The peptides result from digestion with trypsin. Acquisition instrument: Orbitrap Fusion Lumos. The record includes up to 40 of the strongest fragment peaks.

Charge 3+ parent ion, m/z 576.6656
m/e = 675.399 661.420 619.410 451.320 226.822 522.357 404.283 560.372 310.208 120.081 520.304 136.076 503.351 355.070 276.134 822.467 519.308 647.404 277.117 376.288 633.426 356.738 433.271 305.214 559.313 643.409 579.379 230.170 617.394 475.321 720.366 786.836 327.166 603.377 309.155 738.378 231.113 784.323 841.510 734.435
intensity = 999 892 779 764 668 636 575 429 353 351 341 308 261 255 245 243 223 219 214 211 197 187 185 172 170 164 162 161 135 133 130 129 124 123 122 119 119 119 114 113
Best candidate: [TMTpro]-VDGVFTADPAK[TMTpro] (99%)
Elemental formula: C66[13C]14H128N14[15N]4O23
Matched intensity: 48%
Cleavages seen: 8 of 10
Residues the ladder does not order: G3-V4, T6-A7
Annotated peaks: F immonium 120.081, tag ion 305.214, y3++ 310.208, a1+ 376.288, b1+ 404.283, y1+ 451.320, b2+ 519.308, y2+ 522.357, y3+ 619.410, a4+ 647.404, b4+ 675.399, y4+ 734.435, b5+ 822.467